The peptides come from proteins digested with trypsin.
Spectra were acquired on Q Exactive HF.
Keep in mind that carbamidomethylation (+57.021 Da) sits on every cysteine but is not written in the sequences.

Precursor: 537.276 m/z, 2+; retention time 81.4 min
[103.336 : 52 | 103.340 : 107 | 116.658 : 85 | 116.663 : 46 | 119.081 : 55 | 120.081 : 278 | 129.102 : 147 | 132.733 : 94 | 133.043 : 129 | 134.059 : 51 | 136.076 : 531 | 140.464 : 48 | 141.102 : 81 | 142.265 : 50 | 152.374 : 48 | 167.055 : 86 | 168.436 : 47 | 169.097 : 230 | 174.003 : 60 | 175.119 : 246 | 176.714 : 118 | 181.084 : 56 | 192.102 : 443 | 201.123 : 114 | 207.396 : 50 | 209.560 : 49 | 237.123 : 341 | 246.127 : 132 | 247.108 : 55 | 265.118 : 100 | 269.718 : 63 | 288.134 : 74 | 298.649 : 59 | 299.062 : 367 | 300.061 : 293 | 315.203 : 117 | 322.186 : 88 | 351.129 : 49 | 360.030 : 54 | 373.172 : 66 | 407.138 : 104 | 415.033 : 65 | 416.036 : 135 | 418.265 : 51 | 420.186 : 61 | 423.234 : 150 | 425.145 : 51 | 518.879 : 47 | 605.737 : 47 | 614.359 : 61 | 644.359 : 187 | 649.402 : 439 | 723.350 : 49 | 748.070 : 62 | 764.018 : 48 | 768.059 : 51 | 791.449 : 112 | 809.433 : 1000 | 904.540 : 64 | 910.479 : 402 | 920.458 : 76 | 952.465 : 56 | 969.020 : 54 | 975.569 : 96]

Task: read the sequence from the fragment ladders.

Neutral mass 1072.537 Da (precursor m/z 537.276, 2+).

y ions: C-terminus first, starting mass water plus a proton (19.018):
y1 175.119: +156.101 = R
y2 322.186: +147.067 = F
y3 423.234: +101.048 = T
y5 649.402: +226.168 = maybe L/I + L/I
y6 809.433: +160.031 = C(+57.02)
y7 910.479: +101.046 = T
Last y -> MH+ (whole peptide): 163.07 = Y

From a start of one proton (1.007), the b ions read from the N-terminal end:
b2 265.118: +264.111 = a gap consistent with T + Y
b3 425.145: +160.027 = C(+57.02)

Sequence with mass gaps: YTC<gap 226.168>TFR.

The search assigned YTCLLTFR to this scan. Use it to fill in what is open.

226.168: LL, 226.168 by calculation
Total: 1072.538 Da calculated, 1072.537 Da from the precursor.

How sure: firm, 99%
Assigned peaks: 120.081 is imm(F), 133.043 is imm(C(cam)), 136.076 is imm(Y), 175.119 is y1, 237.123 is a2, 247.108 is b2-H2O, 265.118 is b2, 322.186 is y2, 407.138 is b3-H2O, 423.234 is y3, 425.145 is b3, 649.402 is y5, 809.433 is y6, 910.479 is y7